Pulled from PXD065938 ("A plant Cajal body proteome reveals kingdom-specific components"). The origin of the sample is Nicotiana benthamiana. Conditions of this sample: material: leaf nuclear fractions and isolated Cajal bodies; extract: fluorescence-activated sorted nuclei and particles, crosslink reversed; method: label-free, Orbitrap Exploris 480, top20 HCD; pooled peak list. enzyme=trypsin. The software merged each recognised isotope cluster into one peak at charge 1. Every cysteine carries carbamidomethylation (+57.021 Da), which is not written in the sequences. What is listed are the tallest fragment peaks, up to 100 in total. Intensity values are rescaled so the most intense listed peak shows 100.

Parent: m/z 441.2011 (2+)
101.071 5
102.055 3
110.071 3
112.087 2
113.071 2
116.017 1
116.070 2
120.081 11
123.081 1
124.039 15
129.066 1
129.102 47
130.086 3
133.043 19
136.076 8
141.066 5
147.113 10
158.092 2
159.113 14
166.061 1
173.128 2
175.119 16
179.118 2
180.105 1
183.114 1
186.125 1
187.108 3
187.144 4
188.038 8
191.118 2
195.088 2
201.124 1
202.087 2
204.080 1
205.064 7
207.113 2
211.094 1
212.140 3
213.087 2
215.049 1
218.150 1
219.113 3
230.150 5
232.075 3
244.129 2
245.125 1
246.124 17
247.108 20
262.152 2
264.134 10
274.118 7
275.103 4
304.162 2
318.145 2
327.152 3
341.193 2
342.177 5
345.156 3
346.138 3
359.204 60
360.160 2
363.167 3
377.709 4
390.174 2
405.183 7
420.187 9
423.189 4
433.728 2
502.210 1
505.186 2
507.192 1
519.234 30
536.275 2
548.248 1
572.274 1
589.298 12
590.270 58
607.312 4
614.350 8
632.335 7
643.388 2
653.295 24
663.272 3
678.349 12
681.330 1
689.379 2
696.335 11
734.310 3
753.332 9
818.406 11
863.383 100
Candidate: QYACPSR
Conf.: near certain, 99%
Modifications: only the fixed ones
Molecular formula: C36H56N12O12S
Error: +1.7 ppm
Measured neutral mass: 880.388 Da
Residues whose order the peaks leave open: none
Fragment matches: {"175.12": "y1 +R", "262.15": "y2 +S", "359.20": "y3 +P", "519.23": "y4 +C", "590.27": "y5 +A", "753.33": "y6 +Y", "363.17": "b3 +QYA", "158.09": "y1-17", "245.13": "y2-17", "341.19": "y3-18", "342.18": "y3-17", "502.21": "y4-17", "274.12": "b2-18", "275.10": "b2-17", "345.16": "b3-18", "346.14": "b3-17", "505.19": "b4-18", "101.07": "a1", "264.13": "a2", "112.09": "imm(R-17)", "133.04": "imm(C(cam))", "136.08": "imm(Y)"}